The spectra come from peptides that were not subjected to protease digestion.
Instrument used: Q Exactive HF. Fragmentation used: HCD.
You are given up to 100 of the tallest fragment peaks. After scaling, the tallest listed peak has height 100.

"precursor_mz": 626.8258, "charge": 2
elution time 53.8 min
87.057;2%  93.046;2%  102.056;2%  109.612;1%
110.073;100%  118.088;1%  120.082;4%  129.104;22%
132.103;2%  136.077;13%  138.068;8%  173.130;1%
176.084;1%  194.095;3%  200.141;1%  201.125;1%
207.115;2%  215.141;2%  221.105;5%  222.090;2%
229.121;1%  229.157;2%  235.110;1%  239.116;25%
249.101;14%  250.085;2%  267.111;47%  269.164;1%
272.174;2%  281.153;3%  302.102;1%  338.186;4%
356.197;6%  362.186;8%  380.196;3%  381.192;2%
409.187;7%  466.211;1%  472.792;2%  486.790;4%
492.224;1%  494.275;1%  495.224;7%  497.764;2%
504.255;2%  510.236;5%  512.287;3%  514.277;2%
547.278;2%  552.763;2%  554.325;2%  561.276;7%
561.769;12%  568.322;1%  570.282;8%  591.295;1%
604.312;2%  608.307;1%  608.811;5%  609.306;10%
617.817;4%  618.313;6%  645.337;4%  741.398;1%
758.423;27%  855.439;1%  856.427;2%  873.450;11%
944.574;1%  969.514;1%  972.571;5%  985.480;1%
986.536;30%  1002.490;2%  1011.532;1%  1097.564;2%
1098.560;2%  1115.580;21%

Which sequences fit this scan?
1) HELDLRENNL (99%)

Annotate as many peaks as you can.
y1 +L at 132.103 | y5 at 645.337 | y6 +L at 758.423 | y7 +D at 873.450 | y8 +L at 986.536 | y9 +E at 1115.580 | b2 +HE at 267.111 | b3 +L at 380.196 | b4 +D at 495.224 | b5 +L at 608.307 | b8^2+ +REN at 504.255 | b9^2+ +N at 561.276 | y2-NH3 at 229.121 | y6-NH3 at 741.398 | y7-H2O at 855.439 | y7-NH3 at 856.427 | y8-NH3 at 969.514 | y9-H2O at 1097.564 | y9-NH3 at 1098.560 | b2-H2O at 249.101 | b3-H2O at 362.186 | b9-NH3^2+ at 552.763 | a2 at 239.116 | parent-H2O^2+ at 617.817 | parent-NH3^2+ at 618.313 | imm. N at 87.057 | imm. E at 102.056 | imm. H at 110.073

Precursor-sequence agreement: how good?
Theory gives m/z 626.8177; the error is then +13.0 ppm.

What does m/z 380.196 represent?
m/z 380.196 = b3; the first 3 residues (HEL), charge 1+.

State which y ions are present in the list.
y1, y5, y6, y7, y8 and y9.

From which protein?
Volume-regulated anion channel subunit LRRC8B (LRRC8B, Q6P9F7), residues 611 to 620.